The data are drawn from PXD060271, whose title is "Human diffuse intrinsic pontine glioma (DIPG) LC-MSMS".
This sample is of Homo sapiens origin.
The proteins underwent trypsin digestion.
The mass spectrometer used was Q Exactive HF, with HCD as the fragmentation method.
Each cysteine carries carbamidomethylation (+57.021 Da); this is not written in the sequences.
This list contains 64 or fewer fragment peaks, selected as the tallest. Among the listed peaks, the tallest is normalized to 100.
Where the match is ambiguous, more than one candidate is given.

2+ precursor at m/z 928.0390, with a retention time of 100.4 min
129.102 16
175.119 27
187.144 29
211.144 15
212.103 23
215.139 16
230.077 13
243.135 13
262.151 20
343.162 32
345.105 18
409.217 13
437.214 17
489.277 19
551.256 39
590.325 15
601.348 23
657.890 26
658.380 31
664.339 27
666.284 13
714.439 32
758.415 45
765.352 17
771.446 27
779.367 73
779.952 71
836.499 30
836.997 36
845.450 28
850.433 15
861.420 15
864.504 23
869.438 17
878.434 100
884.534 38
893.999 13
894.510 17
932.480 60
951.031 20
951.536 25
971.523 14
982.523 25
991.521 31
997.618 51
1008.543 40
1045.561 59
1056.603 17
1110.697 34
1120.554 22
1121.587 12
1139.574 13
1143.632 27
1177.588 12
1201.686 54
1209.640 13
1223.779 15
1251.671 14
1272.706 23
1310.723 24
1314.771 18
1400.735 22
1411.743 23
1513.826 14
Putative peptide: TISENSLIILLQGLQGR, fairly high, 90%
Modifications: none; Molecular formula: C81H143N23O26; Mass error: +3.2 ppm; Share of listed intensity explained: 14%; Bonds covered: 7 of 16; Observed mass: 1854.063 Da; Order not fixed by the main ion series: T1-I2, S3-S6, L11-G16
What each peak is:
  175.119 y1
  771.446 y7
  884.534 y8
  997.618 y9
  1110.697 y10
  1223.779 y11
  215.139 b2
  187.144 a2